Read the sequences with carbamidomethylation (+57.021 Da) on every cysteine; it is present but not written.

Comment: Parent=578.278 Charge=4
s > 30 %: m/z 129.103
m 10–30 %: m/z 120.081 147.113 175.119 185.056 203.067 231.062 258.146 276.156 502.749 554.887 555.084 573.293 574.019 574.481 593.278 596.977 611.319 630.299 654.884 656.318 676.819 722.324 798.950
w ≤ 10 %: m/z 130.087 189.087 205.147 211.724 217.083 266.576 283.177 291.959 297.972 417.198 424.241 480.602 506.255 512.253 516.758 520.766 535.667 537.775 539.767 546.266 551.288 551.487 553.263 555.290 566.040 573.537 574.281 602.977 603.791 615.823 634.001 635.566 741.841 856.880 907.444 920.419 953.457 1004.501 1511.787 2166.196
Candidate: DDLKKDNEFNSPGKESTEEK, probability 90%
PTMs: none
Explained intensity: 48%
Source protein: Uncharacterized protein LOC113508942 isoform X1 (LOC113508942, A0A7E5X5Q3)
Protein's organism: Trichoplusia ni
Neutral mass: 2309.083 Da
Order not fixed by the main ion series: K4-E8, G13-K14, S16-T17
Annotation:
y(1)	147.11
y(2)	276.16
y(5)	593.28
y(6)	722.32
y(8)	907.44
y(9)	1004.50
y(9)²⁺	502.75
y(10)²⁺	546.27
y(12)²⁺	676.82
y(17)³⁺	656.32
y(18)⁴⁺	520.77
b(2)	231.06
b(9)²⁺	553.26
b(17)²⁺	953.46
y(1)-H2O	129.10
y(1)-NH3	130.09
y(2)-H2O	258.15
y(7)-NH3²⁺	417.20
a(2)	203.07
precursor-NH3⁴⁺	574.02
int(PGK)	283.18
immonium F	120.08

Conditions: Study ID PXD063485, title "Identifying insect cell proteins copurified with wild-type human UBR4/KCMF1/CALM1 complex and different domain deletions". Species: Trichoplusia ni. Sample details: strain: High Five cells; material: purified recombinant human UBR4/KCMF1/CALM1 complex with copurified insect proteins; extract: HisTrap affinity and size-exclusion purification. The peptides result from digestion with Asp-N. Tandem mass spectra were obtained on Orbitrap Exploris 480 by means of HCD fragmentation.